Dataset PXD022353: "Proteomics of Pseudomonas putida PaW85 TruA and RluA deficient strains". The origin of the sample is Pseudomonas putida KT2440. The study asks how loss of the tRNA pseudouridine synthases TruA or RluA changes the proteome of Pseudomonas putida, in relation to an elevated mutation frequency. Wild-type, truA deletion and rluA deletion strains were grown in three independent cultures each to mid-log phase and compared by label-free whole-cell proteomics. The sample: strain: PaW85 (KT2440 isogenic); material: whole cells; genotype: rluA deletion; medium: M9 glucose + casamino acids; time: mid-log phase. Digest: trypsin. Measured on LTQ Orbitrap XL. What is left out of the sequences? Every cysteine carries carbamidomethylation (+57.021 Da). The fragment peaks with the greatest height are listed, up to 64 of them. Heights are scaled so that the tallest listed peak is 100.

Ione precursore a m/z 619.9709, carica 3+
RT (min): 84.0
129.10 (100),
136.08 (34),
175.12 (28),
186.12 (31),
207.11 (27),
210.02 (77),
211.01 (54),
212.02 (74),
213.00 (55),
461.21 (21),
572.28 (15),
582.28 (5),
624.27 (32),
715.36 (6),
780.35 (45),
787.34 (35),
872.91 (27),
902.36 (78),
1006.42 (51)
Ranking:
- IGKAETDLKDYYGNDR (confident)
Modified residues: none | Intensity explained: 45% | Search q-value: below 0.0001 | Organism: Pseudomonas putida | Measured neutral mass: 1856.891 Da | Order not shown by the fragments: G2-K3, A4-D7, L8-K9, G13-D15
Fragment assignments: 136.08 [immonium Y], 175.12 [y1], 186.12 [GK internal], 461.21 [y4], 572.28 [y9(2+)], 582.28 [y15(3+)], 624.27 [y5], 715.36 [b7], 780.35 [y13(2+)], 787.34 [y6], 872.91 [y15(2+)], 902.36 [y7]